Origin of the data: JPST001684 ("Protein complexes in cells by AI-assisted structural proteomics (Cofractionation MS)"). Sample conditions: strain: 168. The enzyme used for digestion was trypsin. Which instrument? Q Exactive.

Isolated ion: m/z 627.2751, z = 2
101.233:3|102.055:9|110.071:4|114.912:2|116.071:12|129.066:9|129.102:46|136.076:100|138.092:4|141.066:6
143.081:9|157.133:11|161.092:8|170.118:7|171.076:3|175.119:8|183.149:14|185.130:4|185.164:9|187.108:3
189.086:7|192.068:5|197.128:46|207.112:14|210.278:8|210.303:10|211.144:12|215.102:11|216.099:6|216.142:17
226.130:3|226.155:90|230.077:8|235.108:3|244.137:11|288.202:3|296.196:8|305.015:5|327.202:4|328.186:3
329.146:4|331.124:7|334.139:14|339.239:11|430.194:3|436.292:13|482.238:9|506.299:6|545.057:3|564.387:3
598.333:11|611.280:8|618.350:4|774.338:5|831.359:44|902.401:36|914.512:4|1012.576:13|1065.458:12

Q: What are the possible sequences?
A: STYAGYESGYR (very strong, 99%)

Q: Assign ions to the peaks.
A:
m/z 102.055: immonium E
m/z 136.076: immonium Y
m/z 161.092: a2
m/z 171.076: b2-H2O
m/z 175.119: y1
m/z 189.086: b2
m/z 334.139: b3-H2O
m/z 482.238: y4
m/z 611.280: y5
m/z 774.338: y6
m/z 831.359: y7
m/z 902.401: y8
m/z 1065.458: y9

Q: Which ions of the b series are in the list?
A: b2.